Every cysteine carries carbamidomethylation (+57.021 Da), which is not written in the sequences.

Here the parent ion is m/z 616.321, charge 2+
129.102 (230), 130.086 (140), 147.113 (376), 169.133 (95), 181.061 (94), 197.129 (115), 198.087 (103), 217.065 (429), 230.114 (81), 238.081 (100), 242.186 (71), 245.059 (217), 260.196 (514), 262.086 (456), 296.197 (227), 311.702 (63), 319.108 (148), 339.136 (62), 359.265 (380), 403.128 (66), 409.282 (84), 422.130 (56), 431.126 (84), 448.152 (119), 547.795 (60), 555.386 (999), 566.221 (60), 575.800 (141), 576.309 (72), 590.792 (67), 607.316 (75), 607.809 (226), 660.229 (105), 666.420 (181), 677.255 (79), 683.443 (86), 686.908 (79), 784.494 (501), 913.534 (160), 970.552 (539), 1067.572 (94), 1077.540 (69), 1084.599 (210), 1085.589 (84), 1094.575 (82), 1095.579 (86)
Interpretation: M(+15.99)NGETQPVVLK, confident
PTMs: oxidation on M1; Chemical formula: C52H90N14O18S; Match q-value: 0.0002; Residues whose order the peaks leave open: P7-V8
Peak identities:
129.102 230 y1-H2O
130.086 140 y1-NH3
147.113 376 y1
169.133 95 internal PV-CO
181.061 94 ?
197.129 115 internal PV
198.087 103 b2-CH4SO
217.065 429 ?
230.114 81 internal TQ
238.081 100 ?
242.186 71 y2-H2O
245.059 217 b2-NH3
260.196 514 y2
262.086 456 b2
296.197 227 internal PVV
311.702 63 ?
319.108 148 b3
339.136 62 ?
359.265 380 y3
403.128 66 ?
409.282 84 internal PVVL
422.130 56 ?
431.126 84 b4-NH3
448.152 119 b4
547.795 60 ?
555.386 999 y5
566.221 60 ?
575.800 141 ?
576.309 72 ?
590.792 67 ?
607.316 75 precursor-H2O++
607.809 226 precursor-NH3++
660.229 105 b6-NH3
666.420 181 y6-NH3
677.255 79 b6
683.443 86 y6
686.908 79 ?
784.494 501 y7
913.534 160 y8
970.552 539 y9
1067.572 94 y10-NH3
1077.540 69 ?
1084.599 210 y10
1085.589 84 ?
1094.575 82 ?
1095.579 86 ?

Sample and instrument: Species listed for the study: Ramazzottius varieornatus and Hypsibius exemplaris. Sample conditions: material: storage cells; treatment: starved 48 h. Digestion: trypsin. The instrument was Orbitrap Exploris 480, and the fragmentation method was HCD.